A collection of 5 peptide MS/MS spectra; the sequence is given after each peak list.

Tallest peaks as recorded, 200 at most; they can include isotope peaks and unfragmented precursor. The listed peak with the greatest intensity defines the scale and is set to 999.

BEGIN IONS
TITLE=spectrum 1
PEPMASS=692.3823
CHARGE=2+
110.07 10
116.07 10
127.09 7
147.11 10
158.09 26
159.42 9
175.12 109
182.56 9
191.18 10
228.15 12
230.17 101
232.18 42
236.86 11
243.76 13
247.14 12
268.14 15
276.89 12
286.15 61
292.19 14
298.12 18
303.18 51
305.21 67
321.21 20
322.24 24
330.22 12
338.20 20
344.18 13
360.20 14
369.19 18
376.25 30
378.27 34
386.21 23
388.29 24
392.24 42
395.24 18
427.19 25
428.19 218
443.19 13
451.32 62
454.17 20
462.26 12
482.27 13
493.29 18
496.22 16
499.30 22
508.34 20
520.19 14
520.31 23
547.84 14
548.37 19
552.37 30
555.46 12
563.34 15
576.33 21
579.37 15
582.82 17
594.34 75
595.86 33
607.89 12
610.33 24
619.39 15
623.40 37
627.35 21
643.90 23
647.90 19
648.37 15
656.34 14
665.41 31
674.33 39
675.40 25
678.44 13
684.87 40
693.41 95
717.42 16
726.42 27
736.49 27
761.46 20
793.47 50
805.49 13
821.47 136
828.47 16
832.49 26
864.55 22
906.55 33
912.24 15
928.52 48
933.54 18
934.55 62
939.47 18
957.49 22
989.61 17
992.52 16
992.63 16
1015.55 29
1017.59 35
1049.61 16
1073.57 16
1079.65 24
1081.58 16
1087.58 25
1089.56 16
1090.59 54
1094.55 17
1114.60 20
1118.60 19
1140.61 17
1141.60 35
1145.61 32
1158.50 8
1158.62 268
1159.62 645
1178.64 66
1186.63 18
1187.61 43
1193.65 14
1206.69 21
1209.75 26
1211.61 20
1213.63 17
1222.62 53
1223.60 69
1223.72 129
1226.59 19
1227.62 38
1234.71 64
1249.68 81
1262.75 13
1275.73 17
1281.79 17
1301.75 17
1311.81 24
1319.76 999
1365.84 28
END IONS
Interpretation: [TMTpro]-STTVQLM[Oxidation]QR 90%
Labelled peaks: 821.47: b5; 175.12: y1; 594.34: b3; 305.21: tag ion; 934.55: b6; 286.15: y2-NH3; 303.18: y2; 793.47: a5; 928.52: y8-CH4SO; 392.24: b1; 674.33: y5-NH3; 1017.59: b7-CH4SO; 906.55: a6; 726.42: y6-CH4SO; 158.09: y1-NH3; 675.40: b4-H2O; 386.21: y3-CH4SO; 499.30: y4-CH4SO; 576.33: b3-H2O; 627.35: y5-CH4SO; 493.29: b2; 992.52: y8; 1081.58: b7

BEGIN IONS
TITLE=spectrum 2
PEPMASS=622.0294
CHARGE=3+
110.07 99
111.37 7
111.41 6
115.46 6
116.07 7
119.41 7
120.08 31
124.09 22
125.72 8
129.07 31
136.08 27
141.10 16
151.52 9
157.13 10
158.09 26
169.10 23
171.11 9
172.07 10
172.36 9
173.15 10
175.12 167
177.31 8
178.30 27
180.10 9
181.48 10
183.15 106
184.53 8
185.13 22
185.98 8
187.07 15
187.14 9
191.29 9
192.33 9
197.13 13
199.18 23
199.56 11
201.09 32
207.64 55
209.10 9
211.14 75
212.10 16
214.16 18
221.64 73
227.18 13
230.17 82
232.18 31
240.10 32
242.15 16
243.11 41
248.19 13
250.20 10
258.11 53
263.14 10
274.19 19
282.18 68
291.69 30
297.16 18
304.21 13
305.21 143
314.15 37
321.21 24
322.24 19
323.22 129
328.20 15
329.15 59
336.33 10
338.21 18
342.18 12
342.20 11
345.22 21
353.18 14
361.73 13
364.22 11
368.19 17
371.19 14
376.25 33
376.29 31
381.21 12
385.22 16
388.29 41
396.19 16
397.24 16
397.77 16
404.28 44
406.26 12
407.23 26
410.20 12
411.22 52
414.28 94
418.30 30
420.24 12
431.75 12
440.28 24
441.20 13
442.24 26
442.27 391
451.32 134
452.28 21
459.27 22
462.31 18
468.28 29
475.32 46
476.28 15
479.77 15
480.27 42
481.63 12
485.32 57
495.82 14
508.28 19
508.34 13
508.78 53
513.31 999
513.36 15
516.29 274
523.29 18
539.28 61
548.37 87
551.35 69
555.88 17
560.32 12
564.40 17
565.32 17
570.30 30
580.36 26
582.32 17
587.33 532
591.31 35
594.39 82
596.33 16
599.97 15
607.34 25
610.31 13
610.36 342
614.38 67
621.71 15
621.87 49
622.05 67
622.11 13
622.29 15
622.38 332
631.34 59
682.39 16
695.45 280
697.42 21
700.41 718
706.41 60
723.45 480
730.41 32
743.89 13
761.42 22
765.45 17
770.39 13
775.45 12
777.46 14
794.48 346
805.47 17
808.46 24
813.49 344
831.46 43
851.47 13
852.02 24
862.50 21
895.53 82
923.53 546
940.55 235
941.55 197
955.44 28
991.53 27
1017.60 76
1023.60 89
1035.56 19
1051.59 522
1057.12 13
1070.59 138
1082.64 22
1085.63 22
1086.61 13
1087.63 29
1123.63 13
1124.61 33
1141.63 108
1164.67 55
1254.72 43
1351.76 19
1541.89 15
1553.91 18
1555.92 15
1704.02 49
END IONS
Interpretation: [TMTpro]-HAPLAEQILAGNAVR 99%
Labelled peaks: 513.31: b2; 700.41: y7; 923.53: b6; 587.33: y6; 1051.59: b7; 723.45: b4; 442.27: b1; 794.48: b5; 813.49: y8; 610.36: b3; 695.45: a4; 516.29: y5; 175.12: y1; 305.21: tag ion; 1070.59: y10; 1141.63: y11; 183.15: PL-CO internal; 110.07: imm. H; 414.28: a1; 1023.60: a7; 895.53: a6; 211.14: PL internal; 221.64: b1^2; 282.18: APL internal; 539.28: PLAEQ internal; 329.15: AEQ internal; 485.32: a2; 1164.67: b8; 258.11: EQ internal; 411.22: PLAE internal; 1254.72: y12; 243.11: AGN internal; 314.15: AGNA internal; 1124.61: y11-NH3; 201.09: AE internal; 240.10: EQ-H2O internal; 129.07: AG internal; 570.30: y6-NH3; 158.09: y1-NH3; 442.24: y4-NH3; 169.10: AP internal; 199.18: IL-CO internal; 459.27: y4; 185.13: LA internal; 345.22: y3; 1351.76: y13; 274.19: y2; 214.16: QI-CO internal; 242.15: QI internal; 141.10: AP-CO internal; 328.20: y3-NH3; 353.18: EQI-H2O internal; 371.19: EQI internal; 227.18: IL internal; 1123.63: y11-H2O; 342.18: GNAV internal; 172.07: GN internal; 157.13: LA-CO internal; 171.11: AV internal

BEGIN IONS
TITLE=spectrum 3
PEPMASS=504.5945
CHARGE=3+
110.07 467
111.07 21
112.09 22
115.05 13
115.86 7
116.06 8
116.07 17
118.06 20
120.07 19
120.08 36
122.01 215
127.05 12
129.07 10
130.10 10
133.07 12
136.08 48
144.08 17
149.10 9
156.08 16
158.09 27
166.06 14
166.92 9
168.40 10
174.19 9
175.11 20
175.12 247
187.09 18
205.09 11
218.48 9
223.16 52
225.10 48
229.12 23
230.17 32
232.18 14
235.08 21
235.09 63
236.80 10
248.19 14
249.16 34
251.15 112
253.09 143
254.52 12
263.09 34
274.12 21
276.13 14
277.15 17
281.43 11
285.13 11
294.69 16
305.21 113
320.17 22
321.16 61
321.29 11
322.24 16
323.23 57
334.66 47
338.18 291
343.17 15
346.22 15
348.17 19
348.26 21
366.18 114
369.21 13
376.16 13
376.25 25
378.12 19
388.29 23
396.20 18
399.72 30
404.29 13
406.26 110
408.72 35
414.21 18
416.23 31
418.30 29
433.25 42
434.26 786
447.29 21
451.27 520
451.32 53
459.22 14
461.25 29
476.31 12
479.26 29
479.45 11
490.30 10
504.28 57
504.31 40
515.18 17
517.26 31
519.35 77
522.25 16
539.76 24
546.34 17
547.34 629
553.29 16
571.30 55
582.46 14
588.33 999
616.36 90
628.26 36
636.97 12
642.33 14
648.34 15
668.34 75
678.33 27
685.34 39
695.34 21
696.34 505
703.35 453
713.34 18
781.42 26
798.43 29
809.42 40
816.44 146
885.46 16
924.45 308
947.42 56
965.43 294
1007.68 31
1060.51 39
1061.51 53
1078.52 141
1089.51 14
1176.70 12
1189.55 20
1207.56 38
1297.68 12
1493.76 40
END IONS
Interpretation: [+304.2071]-EIC[+45.9877]LDHLYR 90%
Labelled peaks: 588.33: y4; 434.26: b1; 547.34: b2; 451.27: y3; 696.34: b3; 110.07: imm. H; 703.35: y5; 924.45: b5; 965.43: y7; 338.18: y2; 175.12: y1; 816.44: y6; 253.09: DH internal; 1078.52: y8; 366.18: LDH internal; 305.21: tag ion; 251.15: HL internal; 406.26: a1; 519.35: a2; 668.34: a3; 235.09: IC[+45.9877]-CO internal; 321.16: y2-NH3; 947.42: y7-H2O; 571.30: y4-NH3; 1061.51: b6; 223.16: HL-CO internal; 225.10: DH-CO internal; 136.08: imm. Y; 433.25: y3-H2O; 809.42: b4; 685.34: y5-H2O; 1060.51: y8-H2O; 408.72: y6^2; 249.16: LY-CO internal; 263.09: IC[+45.9877] internal; 399.72: y6-H2O^2; 798.43: y6-H2O; 479.26: LDHL internal; 678.33: b3-H2O; 158.09: y1-NH3; 781.42: a4; 539.76: y8^2; 229.12: LD internal; 112.09: imm. R-NH3; 320.17: y2-H2O; 111.07: imm. H+i; 378.12: C[+45.9877]LD internal; 414.21: HLY internal; 515.18: C[+45.9877]LDH internal; 277.15: LY internal; 522.25: b6-H2O^2; 343.17: y5-H2O^2

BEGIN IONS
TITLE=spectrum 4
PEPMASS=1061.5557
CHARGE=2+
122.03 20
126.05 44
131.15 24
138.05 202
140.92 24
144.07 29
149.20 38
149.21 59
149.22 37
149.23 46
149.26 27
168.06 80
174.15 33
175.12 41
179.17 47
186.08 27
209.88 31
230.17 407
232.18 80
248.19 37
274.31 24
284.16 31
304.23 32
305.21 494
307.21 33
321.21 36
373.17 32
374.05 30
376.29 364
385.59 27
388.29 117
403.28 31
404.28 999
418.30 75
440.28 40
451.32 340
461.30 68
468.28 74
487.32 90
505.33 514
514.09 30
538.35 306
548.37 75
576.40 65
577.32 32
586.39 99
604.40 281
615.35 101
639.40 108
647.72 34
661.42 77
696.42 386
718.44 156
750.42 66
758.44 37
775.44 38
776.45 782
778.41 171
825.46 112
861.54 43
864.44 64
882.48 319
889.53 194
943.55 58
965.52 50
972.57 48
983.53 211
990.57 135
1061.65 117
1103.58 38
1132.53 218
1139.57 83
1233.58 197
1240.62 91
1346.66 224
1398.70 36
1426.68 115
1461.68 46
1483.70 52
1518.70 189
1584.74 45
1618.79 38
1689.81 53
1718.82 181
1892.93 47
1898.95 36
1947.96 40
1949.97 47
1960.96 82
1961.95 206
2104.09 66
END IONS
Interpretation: [+304.2071]-VTVGDITC[+45.9877]TGEGTSK[+304.2071] 90%
Labelled peaks: 404.28: b1; 776.45: b5; 505.33: b2; 305.21: tag ion; 696.42: y4; 376.29: a1; 451.32: y1; 882.48: y6; 538.35: y2; 604.40: b3; 1346.66: y10; 1132.53: y8; 983.53: y7; 1233.58: y9; 889.53: b6; 1518.70: y12; 1718.82: y14; 990.57: b7; 1426.68: b11; 825.46: y5; 639.40: y3; 586.39: b3-H2O; 1240.62: b9; 487.32: b2-H2O; 1139.57: b8; 661.42: b4; 576.40: a3; 1483.70: b12; 965.52: y7-H2O; 972.57: b7-H2O; 1461.68: y11; 1584.74: b13; 861.54: a6; 758.44: b5-H2O; 1398.70: a11; 373.17: TVGD internal

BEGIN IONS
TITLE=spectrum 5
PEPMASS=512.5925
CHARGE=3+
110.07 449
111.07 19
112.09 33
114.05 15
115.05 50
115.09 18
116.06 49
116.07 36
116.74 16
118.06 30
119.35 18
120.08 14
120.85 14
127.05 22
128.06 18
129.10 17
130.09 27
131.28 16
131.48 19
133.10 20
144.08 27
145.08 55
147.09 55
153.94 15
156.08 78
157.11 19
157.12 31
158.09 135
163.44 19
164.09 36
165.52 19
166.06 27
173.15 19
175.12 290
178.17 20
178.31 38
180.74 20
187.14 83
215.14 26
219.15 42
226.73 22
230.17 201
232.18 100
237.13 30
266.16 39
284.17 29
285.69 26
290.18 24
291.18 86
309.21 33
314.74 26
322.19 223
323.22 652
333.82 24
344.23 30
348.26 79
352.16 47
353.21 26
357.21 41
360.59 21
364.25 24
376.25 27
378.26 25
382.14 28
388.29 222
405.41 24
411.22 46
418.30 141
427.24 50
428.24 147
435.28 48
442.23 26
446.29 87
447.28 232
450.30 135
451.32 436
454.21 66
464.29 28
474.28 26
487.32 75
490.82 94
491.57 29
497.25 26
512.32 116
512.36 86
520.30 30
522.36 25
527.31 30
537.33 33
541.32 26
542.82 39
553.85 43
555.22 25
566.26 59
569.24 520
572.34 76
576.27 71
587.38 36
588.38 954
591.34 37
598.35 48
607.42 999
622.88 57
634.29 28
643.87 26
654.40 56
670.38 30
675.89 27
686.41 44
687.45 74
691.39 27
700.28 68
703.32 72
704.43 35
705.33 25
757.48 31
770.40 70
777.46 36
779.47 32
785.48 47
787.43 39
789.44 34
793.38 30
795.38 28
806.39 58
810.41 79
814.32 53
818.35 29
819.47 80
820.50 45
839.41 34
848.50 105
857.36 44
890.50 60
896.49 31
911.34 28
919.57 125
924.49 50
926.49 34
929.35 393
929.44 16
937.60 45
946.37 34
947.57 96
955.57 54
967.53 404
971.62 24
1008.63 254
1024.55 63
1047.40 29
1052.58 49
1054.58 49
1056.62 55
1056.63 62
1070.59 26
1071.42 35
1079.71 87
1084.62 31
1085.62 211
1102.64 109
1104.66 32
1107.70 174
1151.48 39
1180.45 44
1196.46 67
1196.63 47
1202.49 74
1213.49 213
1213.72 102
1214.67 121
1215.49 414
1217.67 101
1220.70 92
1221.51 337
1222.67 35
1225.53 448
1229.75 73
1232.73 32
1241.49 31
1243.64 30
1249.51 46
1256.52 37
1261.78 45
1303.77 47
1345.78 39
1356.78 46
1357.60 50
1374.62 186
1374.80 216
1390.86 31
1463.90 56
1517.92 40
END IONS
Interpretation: [+304.2071]-C[+45.9877]DMNDK[+304.2071]R 90%
Labelled peaks: 607.42: y2; 569.24: b2; 967.53: y5; 929.35: b5; 175.12: y1; 158.09: y1-NH3; 819.47: y4-NH3; 700.28: b3; 454.21: b1; 814.32: b4; 112.09: imm. R-NH3; 911.34: b5-H2O; 353.21: y3-NH3^2; 157.11: y1-H2O

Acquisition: Organism of origin: Mus musculus. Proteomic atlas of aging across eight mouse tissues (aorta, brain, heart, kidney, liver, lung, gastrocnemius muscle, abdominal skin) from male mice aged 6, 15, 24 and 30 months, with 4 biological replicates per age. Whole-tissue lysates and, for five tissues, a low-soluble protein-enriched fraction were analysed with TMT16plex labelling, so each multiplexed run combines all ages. The peptides come from proteins digested with trypsin. The mass spectrometer was Orbitrap Fusion Lumos.